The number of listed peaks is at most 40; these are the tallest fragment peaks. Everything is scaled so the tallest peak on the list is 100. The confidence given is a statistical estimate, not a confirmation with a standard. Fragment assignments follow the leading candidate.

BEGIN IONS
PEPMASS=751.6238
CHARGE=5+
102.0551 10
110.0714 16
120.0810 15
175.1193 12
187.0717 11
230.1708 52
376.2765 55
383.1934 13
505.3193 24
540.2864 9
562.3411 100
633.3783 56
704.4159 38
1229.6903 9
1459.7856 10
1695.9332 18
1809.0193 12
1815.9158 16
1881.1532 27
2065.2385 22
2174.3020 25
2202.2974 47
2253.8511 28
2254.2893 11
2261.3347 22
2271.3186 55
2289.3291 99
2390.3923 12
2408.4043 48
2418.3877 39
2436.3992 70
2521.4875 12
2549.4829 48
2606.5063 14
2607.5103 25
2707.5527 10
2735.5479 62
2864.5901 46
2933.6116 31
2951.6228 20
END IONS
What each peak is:
| m/z | ion |
|---|---|
| 376.2765 | y1 +K(tmt) |
| 505.3193 | y2 +E |
| 562.3411 | y3 +G |
| 633.3783 | y4 +A |
| 704.4159 | y5 +A |
| 1881.1532 | b10 |
| 2065.2385 | b12 +PS |
| 2202.2974 | b13 +H |
| 2289.3291 | b14 +S |
| 2436.3992 | b15 +F |
| 2549.4829 | b16 +I |
| 2606.5063 | b17 +G |
| 2735.5479 | b18 +E |
| 2864.5901 | b19 +E |
| 2951.6228 | b20 +S |
| 2271.3186 | b14-H2O |
| 2418.3877 | b15-H2O |
| 2933.6116 | b20-H2O |
| 2174.3020 | a13 |
| 2261.3347 | a14 |
| 2408.4043 | a15 |
| 2521.4875 | a16 |
| 2707.5527 | a18 |
| 187.0717 | internal-GE |
| 102.0551 | immonium E |
| 110.0714 | immonium H |
| 120.0810 | immonium F |
| 230.1708 | cleaved tag |
| 2607.5103 | b17 isotope |
Peptide: (tmt)-MLISSIK(tmt)EK(tmt)YPSHSFIGEESVAAGEK(tmt), probability 0.99
Elemental formula: C158[13C]16H281N35[15N]4O49S | Error: -0.2 ppm | Share of listed intensity explained: 88% | Backbone bonds with an ion: 15 of 25

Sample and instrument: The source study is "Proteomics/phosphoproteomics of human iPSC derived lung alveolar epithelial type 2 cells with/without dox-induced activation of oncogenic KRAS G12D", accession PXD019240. Sample from Homo sapiens. Peptides were produced with trypsin as the protease. Note that the instrument was Q Exactive HF-X. The software merged each recognised isotope cluster into one peak at charge 1.